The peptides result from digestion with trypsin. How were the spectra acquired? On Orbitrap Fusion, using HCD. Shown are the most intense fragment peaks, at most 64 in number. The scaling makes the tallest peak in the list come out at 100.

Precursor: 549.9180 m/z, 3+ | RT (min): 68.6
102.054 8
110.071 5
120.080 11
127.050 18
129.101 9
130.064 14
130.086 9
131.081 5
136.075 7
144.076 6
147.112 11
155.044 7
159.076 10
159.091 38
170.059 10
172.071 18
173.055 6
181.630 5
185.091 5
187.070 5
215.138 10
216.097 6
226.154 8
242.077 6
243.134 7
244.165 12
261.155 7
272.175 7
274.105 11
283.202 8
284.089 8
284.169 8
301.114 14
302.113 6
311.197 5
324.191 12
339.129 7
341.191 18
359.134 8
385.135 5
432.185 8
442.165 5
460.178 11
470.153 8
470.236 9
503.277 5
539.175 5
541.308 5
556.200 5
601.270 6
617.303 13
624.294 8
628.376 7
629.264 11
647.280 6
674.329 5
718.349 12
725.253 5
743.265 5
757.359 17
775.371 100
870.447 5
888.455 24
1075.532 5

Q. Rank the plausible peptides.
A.
* NGETGDWIGTFEGHK | 99%

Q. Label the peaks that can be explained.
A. immonium E 102.054 | immonium H 110.071 | immonium F 120.080 | y1-H2O+ 129.101 | y1-NH3+ 130.086 | internal TG-CO 131.081 | a2+ 144.076 | y1+ 147.112 | b2-NH3+ 155.044 | internal TG 159.076 | immonium W 159.091 | b2+ 172.071 | internal GD 173.055 | internal GE 187.070 | internal TGD 274.105 | b3-NH3+ 284.089 | y2+ 284.169 | b3+ 301.114 | internal DW 302.113 | y3+ 341.191 | internal GDW 359.134 | b4-NH3+ 385.135 | internal TGDW 460.178 | y4+ 470.236 | b6-H2O+ 556.200 | y5+ 617.303 | y6+ 718.349 | b7-NH3+ 743.265 | y7-H2O+ 757.359 | y7+ 775.371 | y8-H2O+ 870.447 | y8+ 888.455

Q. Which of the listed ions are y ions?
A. y1, y2, y3, y4, y5, y6, y7 and y8.